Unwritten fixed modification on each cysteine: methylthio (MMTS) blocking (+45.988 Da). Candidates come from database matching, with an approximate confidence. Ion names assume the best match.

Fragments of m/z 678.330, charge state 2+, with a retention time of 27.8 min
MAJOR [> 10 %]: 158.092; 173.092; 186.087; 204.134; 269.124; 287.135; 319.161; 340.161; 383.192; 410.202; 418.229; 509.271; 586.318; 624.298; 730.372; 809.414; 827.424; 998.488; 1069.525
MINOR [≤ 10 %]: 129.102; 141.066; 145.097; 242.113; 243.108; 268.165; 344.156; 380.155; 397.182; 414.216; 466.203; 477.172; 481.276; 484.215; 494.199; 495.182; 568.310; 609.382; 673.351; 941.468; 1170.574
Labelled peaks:
ion	m/z
y2 +GK	204.134
y3 +N[+0.9840]	319.161
y4 +V	418.229
y6 +PA	586.318
y7 +S	673.351
y8 +G	730.372
y9 +P	827.424
y9^2	414.216
y10 +N	941.468
y11 +G	998.488
y12 +A	1069.525
y13 +T	1170.574
b2 +NA	186.087
b3 +T	287.135
y1-H2O	129.102
y9-H2O	809.414
b3-H2O	269.124
b4-H2O	340.161
b5-H2O	397.182
a2	158.092
int. AT-CO	145.097
int. AT	173.092
int. PGS	242.113
int. AGN	243.108
int. PAV	268.165
int. TAGN	344.156
int. PAVN[+0.9840]	383.192
int. PGSPA	410.202
int. PGSPAV	509.271
First choice: NATAGNPGSPAVN[+0.9840]GK (prob. 99%)
Mods: deamidation on N13
Formula: C55H90N18O22
Calculated monoisotopic mass: 1354.6477 Da
Bonds covered: 11 of 14
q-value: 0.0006
Neutral mass: 1354.645 Da
Residues the ladder does not order: N1-A2, P10-A11, G14-K15

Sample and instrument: This one is from Marchantia polymorpha. Proteolysis: trypsin. The mass spectrometer used was Orbitrap Exploris 480, with HCD as the fragmentation method.